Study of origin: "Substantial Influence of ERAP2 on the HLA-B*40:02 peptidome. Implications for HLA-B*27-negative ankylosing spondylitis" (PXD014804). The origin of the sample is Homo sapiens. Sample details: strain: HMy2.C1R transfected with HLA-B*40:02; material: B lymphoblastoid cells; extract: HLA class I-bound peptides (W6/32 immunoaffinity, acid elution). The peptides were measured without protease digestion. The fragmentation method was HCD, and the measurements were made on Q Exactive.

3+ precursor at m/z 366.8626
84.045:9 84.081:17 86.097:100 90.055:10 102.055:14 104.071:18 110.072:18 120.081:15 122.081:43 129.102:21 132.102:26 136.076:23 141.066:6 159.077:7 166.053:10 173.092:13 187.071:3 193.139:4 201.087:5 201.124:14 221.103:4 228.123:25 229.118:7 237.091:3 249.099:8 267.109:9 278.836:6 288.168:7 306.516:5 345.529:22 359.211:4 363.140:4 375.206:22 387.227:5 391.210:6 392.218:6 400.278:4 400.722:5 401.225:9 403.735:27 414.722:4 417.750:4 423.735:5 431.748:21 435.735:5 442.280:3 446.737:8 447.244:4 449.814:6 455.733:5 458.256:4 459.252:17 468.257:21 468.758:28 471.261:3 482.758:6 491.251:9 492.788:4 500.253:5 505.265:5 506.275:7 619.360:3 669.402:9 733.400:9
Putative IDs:
* VEHNIRIM(+15.99)A [99%]
Calculated monoisotopic mass: 1097.5652 Da
Intensity explained: 47%
Cleavages seen: 8 of 8
Organism: Homo sapiens
Neutral mass: 1097.566 Da
Residues the ladder does not order: none
Ion assignments:
84.045 → imm E-H2O
86.097 → imm L/I
90.055 → y1
102.055 → imm E
110.072 → imm H
173.092 → y2-CH4SO
201.124 → a2
229.118 → b2
237.091 → y2
345.529 → p-CH4SO³⁺
375.206 → b6²⁺
403.735 → y7-CH4SO²⁺
431.748 → b7²⁺
435.735 → y7²⁺
442.280 → y4-CH4SO
468.257 → y8-CH4SO²⁺
491.251 → y8-H2O²⁺
500.253 → y8²⁺
505.265 → b8²⁺
506.275 → y4
619.360 → y5
669.402 → y6-CH4SO
733.400 → y6